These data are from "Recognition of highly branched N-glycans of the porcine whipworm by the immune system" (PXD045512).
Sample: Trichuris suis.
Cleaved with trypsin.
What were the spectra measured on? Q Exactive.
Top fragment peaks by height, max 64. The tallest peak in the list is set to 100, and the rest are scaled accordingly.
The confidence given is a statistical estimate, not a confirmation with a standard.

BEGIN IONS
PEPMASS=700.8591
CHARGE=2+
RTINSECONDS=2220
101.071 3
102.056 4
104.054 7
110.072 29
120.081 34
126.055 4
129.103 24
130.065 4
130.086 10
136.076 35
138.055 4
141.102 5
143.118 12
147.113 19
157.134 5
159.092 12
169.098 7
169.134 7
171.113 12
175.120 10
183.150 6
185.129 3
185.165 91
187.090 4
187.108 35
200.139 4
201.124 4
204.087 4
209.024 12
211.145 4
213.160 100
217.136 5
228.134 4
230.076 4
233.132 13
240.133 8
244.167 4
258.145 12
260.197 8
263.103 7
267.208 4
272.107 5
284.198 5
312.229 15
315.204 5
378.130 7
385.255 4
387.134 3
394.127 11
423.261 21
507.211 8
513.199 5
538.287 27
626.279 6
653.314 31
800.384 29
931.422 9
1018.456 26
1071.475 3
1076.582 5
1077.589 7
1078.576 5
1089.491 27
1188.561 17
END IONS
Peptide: VLVASMFN[Deamidated]DYLK - 99%
PTMs: deamidation on N8 | Formula: C65H101N13O19S | Theoretical neutral mass: 1399.7057 Da | Precursor error: -1.5 ppm | Explained intensity: 71% | Cleavages seen: 10 of 11 | Protein: Protein disulfide-isomerase (M513_06612, A0A085N2H7) | Location: 367-378 | Measured neutral mass: 1399.704 Da
Fragment annotation:
104.054 imm(M)
120.081 imm(F)
129.103 y1-H2O
130.086 y1-NH3
136.076 imm(Y)
143.118 VA-CO internal
147.113 y1
171.113 VA internal
185.165 a2
213.160 b2
240.133 VAS-H2O internal
258.145 VAS internal
260.197 y2
263.103 FN[Deamidated] internal
284.198 LVA internal
312.229 b3
378.130 FN[Deamidated]D internal
394.127 N[Deamidated]DY internal
423.261 y3
507.211 N[Deamidated]DYL internal
538.287 y4
653.314 y5
800.384 y6
931.422 y7
1018.456 y8
1071.475 y9-H2O
1089.491 y9
1188.561 y10